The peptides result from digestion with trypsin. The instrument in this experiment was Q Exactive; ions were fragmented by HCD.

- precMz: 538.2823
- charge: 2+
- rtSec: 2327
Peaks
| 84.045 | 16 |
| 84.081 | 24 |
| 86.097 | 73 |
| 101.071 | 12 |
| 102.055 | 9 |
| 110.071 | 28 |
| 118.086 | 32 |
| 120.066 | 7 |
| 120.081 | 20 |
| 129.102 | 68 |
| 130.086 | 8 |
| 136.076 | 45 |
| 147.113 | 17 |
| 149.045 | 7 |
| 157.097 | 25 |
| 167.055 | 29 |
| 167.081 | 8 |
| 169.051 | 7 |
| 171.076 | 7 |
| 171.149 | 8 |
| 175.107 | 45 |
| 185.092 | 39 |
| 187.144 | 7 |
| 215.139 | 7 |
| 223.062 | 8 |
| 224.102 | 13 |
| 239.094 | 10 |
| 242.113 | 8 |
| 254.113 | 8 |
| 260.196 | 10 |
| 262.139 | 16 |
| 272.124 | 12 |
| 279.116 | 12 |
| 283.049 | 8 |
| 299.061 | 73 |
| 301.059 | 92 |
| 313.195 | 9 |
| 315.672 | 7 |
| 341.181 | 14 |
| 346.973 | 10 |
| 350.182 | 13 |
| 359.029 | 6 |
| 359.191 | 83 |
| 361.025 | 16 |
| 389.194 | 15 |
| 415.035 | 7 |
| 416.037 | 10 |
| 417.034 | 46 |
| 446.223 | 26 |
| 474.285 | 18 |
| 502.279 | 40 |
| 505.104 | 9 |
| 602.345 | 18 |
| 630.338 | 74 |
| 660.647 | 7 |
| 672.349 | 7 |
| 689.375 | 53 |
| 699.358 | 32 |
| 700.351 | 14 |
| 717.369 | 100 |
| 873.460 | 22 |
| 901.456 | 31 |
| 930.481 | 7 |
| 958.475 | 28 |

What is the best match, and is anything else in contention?
RTMIQSPSGV
How sure: 99%

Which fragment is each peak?
84.045 -> immonium Q-NH3; 86.097 -> immonium L/I; 101.071 -> immonium Q; 118.086 -> y1; 157.097 -> y2-H2O; 167.081 -> SP-H2O internal; 175.107 -> y2; 185.092 -> SP internal; 224.102 -> PSG-H2O internal; 242.113 -> PSG internal; 254.113 -> SPS-H2O internal; 262.139 -> y3; 272.124 -> SPS internal; 315.672 -> b5++; 341.181 -> y4-H2O; 350.182 -> b6-H2O++; 359.191 -> y4; 389.194 -> b3; 446.223 -> y5; 474.285 -> a4; 502.279 -> b4; 602.345 -> a5; 630.338 -> b5; 689.375 -> a6; 699.358 -> b6-H2O; 717.369 -> b6; 873.460 -> a8; 901.456 -> b8; 930.481 -> a9; 958.475 -> b9

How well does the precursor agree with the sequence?
That is an error of +0.8 ppm, since the calculated m/z is 538.2819.

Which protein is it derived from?
Desmoplakin (DSP, P15924), residues 982 to 991.